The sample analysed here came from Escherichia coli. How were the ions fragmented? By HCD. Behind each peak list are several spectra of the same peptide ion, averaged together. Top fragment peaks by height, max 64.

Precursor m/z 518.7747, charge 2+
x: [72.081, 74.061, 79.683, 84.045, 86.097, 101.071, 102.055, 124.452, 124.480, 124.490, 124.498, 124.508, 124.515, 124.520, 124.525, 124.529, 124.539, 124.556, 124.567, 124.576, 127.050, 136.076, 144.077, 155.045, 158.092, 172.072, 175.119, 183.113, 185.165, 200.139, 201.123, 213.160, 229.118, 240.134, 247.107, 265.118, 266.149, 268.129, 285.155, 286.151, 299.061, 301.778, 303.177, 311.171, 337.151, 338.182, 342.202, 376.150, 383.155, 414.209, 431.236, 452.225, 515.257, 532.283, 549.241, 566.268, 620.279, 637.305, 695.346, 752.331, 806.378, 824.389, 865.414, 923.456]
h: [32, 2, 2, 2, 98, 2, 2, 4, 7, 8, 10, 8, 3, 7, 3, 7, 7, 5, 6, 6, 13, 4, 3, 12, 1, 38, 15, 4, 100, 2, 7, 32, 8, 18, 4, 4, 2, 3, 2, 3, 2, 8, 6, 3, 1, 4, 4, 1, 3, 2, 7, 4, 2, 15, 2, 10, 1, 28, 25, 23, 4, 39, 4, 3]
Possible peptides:
  LVEYTQQR, probability 0.99
Modified residues: none
Chemical formula: C45H73N13O15
Calculated mass: 1035.5349 Da
Intensity explained: 61%
Cleavages seen: 7 of 7
Taxon: Escherichia coli
Matched peaks: a2 185.17 | imm. L/I 86.10 | y6 824.39 | b2 213.16 | imm. V 72.08 | y5 695.35 | y4 532.28 | y1 175.12 | internal-VE 229.12 | internal-VE-28 201.12 | y3 431.24 | y2 303.18 | y6-18 806.38 | imm. Y 136.08 | b3 342.20 | internal-YT-18 247.11 | internal-YT 265.12 | y2-17 286.15 | y7 923.46 | y3-17 414.21 | imm. Q 101.07 | imm. E 102.06 | y4-17 515.26 | imm. E-18 84.05 | imm. T 74.06 | y1-17 158.09